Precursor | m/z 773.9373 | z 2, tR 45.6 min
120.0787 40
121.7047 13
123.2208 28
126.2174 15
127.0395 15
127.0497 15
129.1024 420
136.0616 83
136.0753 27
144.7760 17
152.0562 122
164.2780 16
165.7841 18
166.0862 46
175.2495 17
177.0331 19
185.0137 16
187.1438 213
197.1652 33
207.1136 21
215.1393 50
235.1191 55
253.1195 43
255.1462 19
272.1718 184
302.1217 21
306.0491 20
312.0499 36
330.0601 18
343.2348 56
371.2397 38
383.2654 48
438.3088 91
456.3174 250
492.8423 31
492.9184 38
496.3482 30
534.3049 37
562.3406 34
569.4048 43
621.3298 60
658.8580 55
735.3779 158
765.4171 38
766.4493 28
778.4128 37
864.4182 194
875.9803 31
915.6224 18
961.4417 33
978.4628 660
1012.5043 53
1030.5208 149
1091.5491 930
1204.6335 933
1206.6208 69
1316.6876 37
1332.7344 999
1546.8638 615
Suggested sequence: TIKLLNENSYVPR
ID confidence: 99%
Mass error: +5.5 ppm
Backbone bonds with an ion: 10 of 12
Protein: Transferrin receptor protein 1 (TFRC, P02786)
Residues: 143-155
Species: Homo sapiens
Neutral mass: 1545.860 Da
Order not fixed by the main ion series: T1-I2, P12-R13
Fragment annotation:
1332.7344  y11
1204.6335  y10
1091.5491  y9
978.4628  y8
1546.8638  prec
456.3174  b4
187.1438  a2
864.4182  y7
272.1718  y2
735.3779  y6
438.3088  b4-H2O
621.3298  y5
343.2348  b3
215.1393  b2
569.4048  b5
371.2397  y3
765.4171  prec-NH3^2+
534.3049  y4
961.4417  y8-NH3
136.0753  imm. Y
255.1462  y2-NH3

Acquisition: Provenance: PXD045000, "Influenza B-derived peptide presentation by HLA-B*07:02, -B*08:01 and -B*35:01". The material is from Homo sapiens. Recorded for this sample: strain: C1R.B*35:01; material: B-lymphoblastoid cells; genotype: transfected with HLA-B*35:01; treatment: uninfected; extract: HLA class I peptides immunopurified with W6/32 antibody; fraction: pool 1. There was no protease digestion in this experiment. The peptides were measured on Q Exactive.